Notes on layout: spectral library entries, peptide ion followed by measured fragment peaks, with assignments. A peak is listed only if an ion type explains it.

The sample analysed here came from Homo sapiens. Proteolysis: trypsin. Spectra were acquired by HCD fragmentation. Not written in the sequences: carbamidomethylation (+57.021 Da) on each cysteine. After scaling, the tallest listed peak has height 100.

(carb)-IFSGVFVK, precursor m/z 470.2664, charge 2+
120.081	100	immonium F
129.102	94	a(1)
130.086	22	y(1)-NH3
147.112	23	y(1)
157.097	27	b(1)
219.149	11	int VF-CO
235.107	4	int FS
244.130	17	int SGV
246.181	14	y(2)
247.144	7	int VF
304.164	15	b(2)
363.203	13	a(3)
373.187	3	b(3)-H2O
391.197	23	b(3)
393.251	24	y(3)
549.341	7	y(5)
636.372	45	y(6)
783.440	36	y(7)
Confidence: 0.99

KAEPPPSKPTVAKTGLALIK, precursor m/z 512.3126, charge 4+
129.102	62	y(1)-H2O
130.086	8	y(1)-NH3
147.113	15	y(1)
173.129	6	int TV-CO
200.140	6	b(2)
201.124	8	int TV
329.181	17	b(3)
358.241	6	y(7)++
404.597	14	y(12)+++
409.235	3	b(8)-H2O++
426.232	10	b(4)
507.812	44	precursor-H2O++++
508.060	100	precursor-NH3++++
508.306	72	precursor-NH3++++ iso1
573.358	57	y(17)+++
596.349	3	b(18)+++
606.389	37	y(12)++
614.420	14	y(6)
640.050	11	y(19)+++
666.385	10	b(13)++
707.370	10	b(7)
713.955	6	y(14)++
715.471	16	y(7)
762.480	10	y(15)++
811.005	8	y(16)++
811.510	9	y(16)++ iso1
835.465	6	b(8)
859.538	6	y(17)++
860.039	7	y(17)++ iso1
Confidence: 0.99